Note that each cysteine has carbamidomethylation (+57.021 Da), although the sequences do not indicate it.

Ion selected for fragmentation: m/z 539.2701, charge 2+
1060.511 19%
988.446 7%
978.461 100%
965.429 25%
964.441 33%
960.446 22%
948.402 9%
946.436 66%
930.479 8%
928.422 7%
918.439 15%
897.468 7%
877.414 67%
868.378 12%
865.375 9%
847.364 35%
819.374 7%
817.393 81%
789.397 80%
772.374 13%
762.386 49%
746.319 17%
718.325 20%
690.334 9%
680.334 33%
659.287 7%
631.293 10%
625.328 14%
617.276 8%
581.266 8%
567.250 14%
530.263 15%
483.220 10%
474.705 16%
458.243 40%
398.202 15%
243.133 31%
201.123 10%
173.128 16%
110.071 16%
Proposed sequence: VTDHNLHEL (firm)
Modifications: none
Precursor mass error: +0.5 ppm
Matched intensity: 66%
Protein: U3 small nucleolar ribonucleoprotein protein IMP3 (IMP3, Q9NV31)
Observed mass: 1076.526 Da
Peak identities:
y3 398.202
y5 625.328
y6 762.386
y7 877.414
y8 978.461
b2 201.123
b5 567.250
b6 680.334
b7 817.393
b8 946.436
y2-H2O 243.133
y8-H2O 960.446
b8-H2O 928.422
a2 173.128
a7 789.397
a8 918.439
precursor-H2O^2 530.263
immonium H 110.071

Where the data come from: Recorded for this sample: organism: Homo sapiens infected with Mycobacterium bovis BCG; strain: THP-1; material: macrophage-like cells (PMA-differentiated); treatment: infection with BCG-GFP; extract: HLA class I-bound peptides (W6/32 immunoprecipitation); fraction: pooled odd HPLC fractions. The peptides under study were measured in the absence of a protease digestion step. Acquisition instrument: Orbitrap Fusion Lumos.